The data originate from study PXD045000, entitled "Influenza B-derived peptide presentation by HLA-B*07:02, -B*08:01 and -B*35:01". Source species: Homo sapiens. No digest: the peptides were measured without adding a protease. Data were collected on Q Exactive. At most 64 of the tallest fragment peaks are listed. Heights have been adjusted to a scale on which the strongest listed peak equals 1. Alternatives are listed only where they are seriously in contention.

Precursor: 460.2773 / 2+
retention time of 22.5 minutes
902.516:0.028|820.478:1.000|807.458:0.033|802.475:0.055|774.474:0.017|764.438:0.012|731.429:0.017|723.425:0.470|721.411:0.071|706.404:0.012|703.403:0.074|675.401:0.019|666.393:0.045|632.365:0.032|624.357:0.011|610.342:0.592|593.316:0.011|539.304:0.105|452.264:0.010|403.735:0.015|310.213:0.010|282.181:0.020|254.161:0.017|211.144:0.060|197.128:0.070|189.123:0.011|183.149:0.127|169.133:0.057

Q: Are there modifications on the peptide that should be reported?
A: No, there is none to report.

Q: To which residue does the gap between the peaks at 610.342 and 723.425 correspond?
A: The spacing comes out at 113.083. That corresponds to leucine or isoleucine (L/I), residue mass 113.084.

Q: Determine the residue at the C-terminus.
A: It is valine (V).

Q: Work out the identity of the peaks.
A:
y2 +AV	189.123
y5 +GRH	539.304
y6 +A	610.342
y7 +I	723.425
y8 +P	820.478
b2 +VP	197.128
b3 +I	310.213
b7	731.429
b8 +A	802.475
y6-NH3	593.316
y7-NH3	706.404
a2	169.133
a8	774.474
internal PI-CO	183.149
internal PI	211.144
internal PIA	282.181
internal PIAGRH	632.365

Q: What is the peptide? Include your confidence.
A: VPIAGRHAV
ID confidence: high, 99%
Could also be: -

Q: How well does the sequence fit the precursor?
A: Theory gives m/z 460.2772; the error is then +0.1 ppm.